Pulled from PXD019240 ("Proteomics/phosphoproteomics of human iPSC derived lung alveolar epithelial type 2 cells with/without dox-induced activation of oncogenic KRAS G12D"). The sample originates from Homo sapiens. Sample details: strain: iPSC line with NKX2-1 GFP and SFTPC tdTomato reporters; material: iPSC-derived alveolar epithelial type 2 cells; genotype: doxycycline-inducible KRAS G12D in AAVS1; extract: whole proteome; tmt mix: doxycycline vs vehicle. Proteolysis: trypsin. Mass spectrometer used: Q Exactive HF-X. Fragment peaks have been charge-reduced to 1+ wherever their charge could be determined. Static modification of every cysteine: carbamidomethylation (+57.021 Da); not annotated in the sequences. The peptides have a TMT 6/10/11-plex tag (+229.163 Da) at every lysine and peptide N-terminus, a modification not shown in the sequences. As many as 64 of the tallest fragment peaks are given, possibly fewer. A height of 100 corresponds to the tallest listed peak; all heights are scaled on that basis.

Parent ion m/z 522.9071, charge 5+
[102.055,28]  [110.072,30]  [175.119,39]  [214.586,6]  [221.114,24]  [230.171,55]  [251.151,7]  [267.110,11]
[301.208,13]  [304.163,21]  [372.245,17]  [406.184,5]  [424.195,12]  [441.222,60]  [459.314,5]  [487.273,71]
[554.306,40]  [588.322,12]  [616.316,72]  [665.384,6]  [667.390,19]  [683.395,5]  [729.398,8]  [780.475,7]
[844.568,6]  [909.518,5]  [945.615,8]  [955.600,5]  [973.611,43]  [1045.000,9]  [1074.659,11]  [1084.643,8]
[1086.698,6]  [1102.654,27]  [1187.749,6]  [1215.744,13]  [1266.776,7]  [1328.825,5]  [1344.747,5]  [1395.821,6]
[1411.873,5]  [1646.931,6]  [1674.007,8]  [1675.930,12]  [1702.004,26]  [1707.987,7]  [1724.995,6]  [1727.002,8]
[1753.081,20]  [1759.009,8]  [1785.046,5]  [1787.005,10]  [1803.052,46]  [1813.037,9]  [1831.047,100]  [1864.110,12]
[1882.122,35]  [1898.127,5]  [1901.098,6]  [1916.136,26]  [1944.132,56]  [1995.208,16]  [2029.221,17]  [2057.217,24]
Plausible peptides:
  AADEIEKEKELLIHER (99%)
Theoretical neutral mass: 2609.4997 Da
Matched intensity: 83%
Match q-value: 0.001
From protein: Ubiquitin thioesterase otulin (OTULIN, Q96BN8)
Position in protein: 58-73
Protein's organism: Homo sapiens
Observed mass: 2609.499 Da
Marked peaks: 102.055 immonium E, 110.072 immonium H, 175.119 y1, 221.114 y3^2, 230.171 intact tag, 251.151 int(IH), 267.110 int(HE), 301.208 b1, 304.163 y2, 372.245 b2, 424.195 y3-NH3, 441.222 y3, 487.273 b3, 554.306 y4, 588.322 a4, 616.316 b4, 667.390 y5, 729.398 b5, 780.475 y6, 844.568 int(KEK), 909.518 y7, 973.611 int(EKEK), 1266.776 y8, 1344.747 b8, 1395.821 y9, 1674.007 a9, 1702.004 b9, 1753.081 y10, 1803.052 a10, 1813.037 b10-H2O, 1831.047 b10, 1864.110 y11-H2O, 1882.122 y11, 1916.136 a11, 1944.132 b11, 1995.208 y12, 2029.221 a12, 2057.217 b12